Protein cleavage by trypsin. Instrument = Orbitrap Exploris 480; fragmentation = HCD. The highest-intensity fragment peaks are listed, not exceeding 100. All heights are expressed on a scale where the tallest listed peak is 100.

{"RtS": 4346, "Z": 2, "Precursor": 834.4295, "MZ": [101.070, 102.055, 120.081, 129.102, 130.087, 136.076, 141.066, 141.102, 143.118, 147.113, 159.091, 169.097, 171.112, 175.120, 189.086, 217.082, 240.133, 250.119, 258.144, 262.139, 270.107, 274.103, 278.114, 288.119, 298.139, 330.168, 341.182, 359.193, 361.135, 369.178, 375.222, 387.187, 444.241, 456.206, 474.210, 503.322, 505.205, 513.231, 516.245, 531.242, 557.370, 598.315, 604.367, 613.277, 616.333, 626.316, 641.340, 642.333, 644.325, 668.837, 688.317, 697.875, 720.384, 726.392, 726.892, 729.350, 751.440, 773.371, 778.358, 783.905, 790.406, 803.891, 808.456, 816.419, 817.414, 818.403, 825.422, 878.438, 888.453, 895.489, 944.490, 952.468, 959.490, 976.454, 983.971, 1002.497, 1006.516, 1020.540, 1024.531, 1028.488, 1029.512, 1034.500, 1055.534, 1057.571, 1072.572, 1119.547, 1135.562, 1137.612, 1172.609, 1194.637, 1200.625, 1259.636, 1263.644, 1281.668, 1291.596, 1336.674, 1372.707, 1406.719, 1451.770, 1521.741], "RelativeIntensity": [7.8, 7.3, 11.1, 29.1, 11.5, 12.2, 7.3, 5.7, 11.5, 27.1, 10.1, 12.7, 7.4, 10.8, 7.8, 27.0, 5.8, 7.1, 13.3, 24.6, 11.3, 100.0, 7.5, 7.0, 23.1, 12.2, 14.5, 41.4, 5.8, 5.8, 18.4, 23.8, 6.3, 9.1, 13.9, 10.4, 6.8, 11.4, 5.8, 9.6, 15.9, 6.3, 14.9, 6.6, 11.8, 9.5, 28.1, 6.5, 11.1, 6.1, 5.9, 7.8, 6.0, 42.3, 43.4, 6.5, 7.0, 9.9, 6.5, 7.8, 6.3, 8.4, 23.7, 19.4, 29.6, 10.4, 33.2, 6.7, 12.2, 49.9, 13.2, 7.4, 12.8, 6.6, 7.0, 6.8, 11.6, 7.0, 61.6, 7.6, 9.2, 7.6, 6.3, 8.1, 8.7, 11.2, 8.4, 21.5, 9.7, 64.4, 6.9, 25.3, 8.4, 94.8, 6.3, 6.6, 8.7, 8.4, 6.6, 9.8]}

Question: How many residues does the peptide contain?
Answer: 16 residues in total.

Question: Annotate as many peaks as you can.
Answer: 274.103: b3, 1281.668: y12, 1194.637: y11, 1024.531: y9, 895.489: y8, 726.892: y14^2+i, 726.392: y14^2, 359.193: a4, 825.422: parent-18^2, 129.102: y1-18, 641.340: y12^2, 147.113: y1, 217.082: b2, 262.139: y2, 387.187: b4, 808.456: y7, 1137.612: y10, 375.222: y3, 604.367: y5, 258.144: internal-GLS, 330.168: internal-LES, 616.333: a7, 1006.516: y9-18, 130.087: y1-17, 143.118: internal-GL-28, 513.231: b6-18, 644.325: b7, 120.081: imm(F), 503.322: y4, 773.371: b8, 1521.741: b15, 531.242: b6, 626.316: b7-18, 456.206: b5-18, 1406.719: b14, 783.905: y15^2, 697.875: y13^2, 189.086: a2, 171.112: internal-GL, 102.055: imm(E), 751.440: y6, 1451.770: y14, 240.133: internal-GLS-18, 369.178: b4-18

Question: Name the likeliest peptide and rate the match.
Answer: TDGLSGLESGFTKLDK
Estimated confidence: secure